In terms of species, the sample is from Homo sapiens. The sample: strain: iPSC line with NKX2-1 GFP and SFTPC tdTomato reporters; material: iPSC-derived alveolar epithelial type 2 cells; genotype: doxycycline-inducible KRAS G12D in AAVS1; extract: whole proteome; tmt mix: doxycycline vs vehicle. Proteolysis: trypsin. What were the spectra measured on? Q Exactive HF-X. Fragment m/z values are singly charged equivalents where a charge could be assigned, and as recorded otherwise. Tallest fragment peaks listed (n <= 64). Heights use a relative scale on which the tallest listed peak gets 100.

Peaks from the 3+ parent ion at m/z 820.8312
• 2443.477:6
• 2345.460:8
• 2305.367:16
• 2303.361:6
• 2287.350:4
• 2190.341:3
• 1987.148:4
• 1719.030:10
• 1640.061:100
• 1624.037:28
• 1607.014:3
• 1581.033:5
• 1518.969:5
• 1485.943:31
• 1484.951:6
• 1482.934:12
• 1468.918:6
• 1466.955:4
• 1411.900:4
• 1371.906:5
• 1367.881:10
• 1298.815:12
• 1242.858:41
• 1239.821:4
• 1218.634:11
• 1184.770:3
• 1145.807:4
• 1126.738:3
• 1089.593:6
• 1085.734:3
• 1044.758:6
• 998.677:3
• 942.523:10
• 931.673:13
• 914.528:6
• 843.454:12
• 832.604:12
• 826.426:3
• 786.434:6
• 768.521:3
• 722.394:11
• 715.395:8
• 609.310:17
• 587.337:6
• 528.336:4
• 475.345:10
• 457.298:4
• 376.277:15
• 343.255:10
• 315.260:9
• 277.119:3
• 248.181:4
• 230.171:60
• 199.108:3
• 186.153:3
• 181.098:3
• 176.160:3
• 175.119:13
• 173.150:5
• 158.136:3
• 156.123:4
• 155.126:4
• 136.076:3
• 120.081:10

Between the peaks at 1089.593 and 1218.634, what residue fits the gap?
Measured gap 129.041 versus residue mass 129.043: a match to glutamate (E).

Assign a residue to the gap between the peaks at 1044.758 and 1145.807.
Between the peaks lies a gap of 101.049, matching threonine (T), for which the residue mass is 101.048.

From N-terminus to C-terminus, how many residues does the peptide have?
The peptide is 16 residues long.

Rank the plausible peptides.
  DNK(+229.16)QAGVFEPTIVK(+229.16)VK(+229.16), probability 99%

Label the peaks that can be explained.
376.277 (y_1), 475.345 (y_2), 832.604 (y_3), 931.673 (y_4), 1044.758 (y_5), 1145.807 (y_6), 1242.858 (y_7), 1371.906 (y_8), 1518.969 (y_9), 2345.460 (y_15), 587.337 (b_3), 715.395 (b_4), 786.434 (b_5), 843.454 (b_6), 942.523 (b_7), 1089.593 (b_8), 1218.634 (b_9), 826.426 (b_6-17), 914.528 (a_7), 768.521 (internal PTIVK(+229.16)), 120.081 (imm F), 230.171 (tag ion)

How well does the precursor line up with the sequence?
A theoretical m/z of 820.8313 puts the error at -0.1 ppm.